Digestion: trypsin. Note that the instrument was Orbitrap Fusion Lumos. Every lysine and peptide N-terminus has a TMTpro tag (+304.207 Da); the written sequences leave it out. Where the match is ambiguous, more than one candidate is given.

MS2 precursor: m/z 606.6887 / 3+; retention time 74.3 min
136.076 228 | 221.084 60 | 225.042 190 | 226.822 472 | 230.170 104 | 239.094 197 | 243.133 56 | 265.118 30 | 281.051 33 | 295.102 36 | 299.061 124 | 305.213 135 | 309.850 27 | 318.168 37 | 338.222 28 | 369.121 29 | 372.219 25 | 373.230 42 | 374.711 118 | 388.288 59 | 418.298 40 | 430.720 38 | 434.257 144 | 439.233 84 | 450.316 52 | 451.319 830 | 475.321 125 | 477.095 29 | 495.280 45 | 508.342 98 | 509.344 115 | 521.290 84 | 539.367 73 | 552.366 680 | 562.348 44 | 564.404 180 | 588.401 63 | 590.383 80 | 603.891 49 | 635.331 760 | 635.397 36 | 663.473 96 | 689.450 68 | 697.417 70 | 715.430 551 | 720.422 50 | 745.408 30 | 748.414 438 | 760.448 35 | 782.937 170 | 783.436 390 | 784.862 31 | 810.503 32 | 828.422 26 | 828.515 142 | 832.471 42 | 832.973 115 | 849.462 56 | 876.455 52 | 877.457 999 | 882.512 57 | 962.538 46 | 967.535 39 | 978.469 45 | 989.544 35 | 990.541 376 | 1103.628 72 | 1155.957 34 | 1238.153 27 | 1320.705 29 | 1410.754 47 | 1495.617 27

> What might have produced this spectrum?
ESNLELLYTK
How sure: 0.99

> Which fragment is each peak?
[(451.319, "y1"), (552.366, "y2"), (715.430, "y3"), (828.515, "y4"), (434.257, "b1"), (521.290, "b2"), (635.331, "b3"), (748.414, "b4"), (877.457, "b5"), (990.541, "b6"), (1103.628, "b7"), (697.417, "y3-H2O"), (810.503, "y4-H2O"), (720.422, "a4"), (849.462, "a5"), (243.133, "LE internal"), (265.118, "YT internal"), (136.076, "Imm-Y"), (305.213, "whole tag")]

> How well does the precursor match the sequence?
Calculated m/z: 606.6883; error: +0.6 ppm.

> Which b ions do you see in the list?
b1, b2, b3, b4, b5, b6 and b7.